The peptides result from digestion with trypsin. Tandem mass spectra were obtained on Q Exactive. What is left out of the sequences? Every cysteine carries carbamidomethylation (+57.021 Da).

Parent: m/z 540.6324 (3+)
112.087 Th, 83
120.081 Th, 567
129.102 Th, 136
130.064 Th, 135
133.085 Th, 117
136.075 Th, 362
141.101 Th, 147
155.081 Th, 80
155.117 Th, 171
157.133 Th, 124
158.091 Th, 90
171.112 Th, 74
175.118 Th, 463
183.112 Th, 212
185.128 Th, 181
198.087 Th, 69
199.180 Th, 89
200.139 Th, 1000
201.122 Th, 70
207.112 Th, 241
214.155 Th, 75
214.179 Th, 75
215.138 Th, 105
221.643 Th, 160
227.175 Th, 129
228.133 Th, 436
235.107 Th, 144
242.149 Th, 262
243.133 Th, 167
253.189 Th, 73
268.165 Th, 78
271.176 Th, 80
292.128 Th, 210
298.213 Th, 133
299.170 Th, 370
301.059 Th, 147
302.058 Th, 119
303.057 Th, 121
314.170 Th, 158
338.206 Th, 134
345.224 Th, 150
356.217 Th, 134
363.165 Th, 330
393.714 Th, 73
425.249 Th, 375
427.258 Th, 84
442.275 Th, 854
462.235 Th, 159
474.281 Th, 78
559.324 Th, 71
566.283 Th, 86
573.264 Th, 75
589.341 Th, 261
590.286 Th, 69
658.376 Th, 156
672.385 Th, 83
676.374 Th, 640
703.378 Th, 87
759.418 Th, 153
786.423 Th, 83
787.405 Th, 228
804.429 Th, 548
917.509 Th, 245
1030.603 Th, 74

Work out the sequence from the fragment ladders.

Taking the precursor at m/z 540.6324 with its charge of 3+, we get a neutral mass of 1618.875 Da.

The y ions, taken from the C-terminus, build up from water plus a proton (19.018):
y1 175.118: +156.100 = R
y3 345.224: +170.106 = possibly A + V, or G + L/I
y4 442.275: +97.051 = P
y5 589.341: +147.066 = F
y6 676.374: +87.033 = S
y7 804.429: +128.055 = Q
y8 917.509: +113.080 = L/I
y9 1030.603: +113.094 = L/I
Difference between MH+ and the last y ion: 589.28 = a gap of unknown composition

The b series is read from the N-terminus and starts from a proton (1.007):
b2 228.133: +227.126 = possibly A + R, or L/I + N, or Q + V
b3 299.170: +71.037 = A
b4 462.235: +163.065 = Y
b5 590.286: +128.051 = Q
b6 703.378: +113.092 = L/I

These singly charged ions give only part of the sequence: {227.126}AYQLLQSFP{170.106}R. Each L may be isoleucine.

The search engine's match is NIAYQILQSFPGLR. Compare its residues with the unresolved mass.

227.126: NI, 227.127 by calculation
170.106: GL, 170.106 by calculation
Whole peptide: calculated 1618.883 Da, measured 1618.875.

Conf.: secure, 99%
Identified fragments: 175.118 (y1), 345.224 (y3), 442.275 (y4), 221.643 (y4²⁺), 589.341 (y5), 676.374 (y6), 804.429 (y7), 917.509 (y8), 1030.603 (y9), 228.133 (b2), 299.170 (b3), 462.235 (b4), 590.286 (b5), 703.378 (b6), 158.091 (y1-NH3), 425.249 (y4-NH3), 658.376 (y6-H2O), 786.423 (y7-H2O), 787.405 (y7-NH3), 393.714 (y7-H2O²⁺), 573.264 (b5-NH3), 200.139 (a2), 271.176 (a3), 155.081 (internal-PG), 157.133 (internal-IA-CO), 171.112 (internal-GL), 185.128 (internal-IA), 199.180 (internal-IL-CO), 207.112 (internal-AY-CO), 214.155 (internal-QI-CO), 227.175 (internal-IL), 235.107 (internal-AY), 242.149 (internal-QI), 268.165 (internal-PGL), 292.128 (internal-YQ), 363.165 (internal-AYQ), 112.087 (Imm-R-NH3), 120.081 (Imm-F), 136.075 (Imm-Y)